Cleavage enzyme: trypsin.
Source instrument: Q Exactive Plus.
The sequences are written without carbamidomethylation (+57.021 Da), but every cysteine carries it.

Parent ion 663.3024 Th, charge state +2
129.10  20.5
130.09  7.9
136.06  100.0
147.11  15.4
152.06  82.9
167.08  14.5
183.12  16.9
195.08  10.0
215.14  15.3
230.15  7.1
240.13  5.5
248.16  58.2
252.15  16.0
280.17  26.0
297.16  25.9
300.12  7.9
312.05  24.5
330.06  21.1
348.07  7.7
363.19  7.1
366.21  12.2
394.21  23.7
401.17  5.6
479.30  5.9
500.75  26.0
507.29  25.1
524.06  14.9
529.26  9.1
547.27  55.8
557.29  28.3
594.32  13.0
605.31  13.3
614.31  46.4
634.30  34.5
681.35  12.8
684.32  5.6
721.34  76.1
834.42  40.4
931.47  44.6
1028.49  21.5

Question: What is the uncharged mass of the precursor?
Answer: First m/z − 1.00728, then × 2: 1324.590 Da.

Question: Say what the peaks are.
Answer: 147.11 y1, 248.16 y2, 363.19 y3, 547.27 y5, 634.30 y6, 721.34 y7, 834.42 y8, 931.47 y9, 129.10 y1-H2O, 130.09 y1-NH3, 230.15 y2-H2O, 529.26 y5-H2O, 500.75 y10-H3PO4++, 557.29 y11-H3PO4++, 297.16 b4-H3PO4, 394.21 b5-H3PO4, 507.29 b6-H3PO4, 594.32 b7-H3PO4, 681.35 b8-H3PO4, 614.31 precursor-H3PO4++, 300.12 int(PSD), 401.17 int(PSDT)

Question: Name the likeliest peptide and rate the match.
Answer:
- GGLS[Phospho]PLSSPSDTK (secure)

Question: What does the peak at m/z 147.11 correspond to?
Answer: The ion observed at m/z 147.11 is y1. It represents the last residue (K), charge 1+.

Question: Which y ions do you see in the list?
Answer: y1, y2, y3, y5, y6, y7, y8 and y9.

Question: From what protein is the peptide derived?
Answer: Apoptotic chromatin condensation inducer in the nucleus (ACIN1, Q9UKV3), residues 475 to 487.

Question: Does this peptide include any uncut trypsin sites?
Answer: None were missed.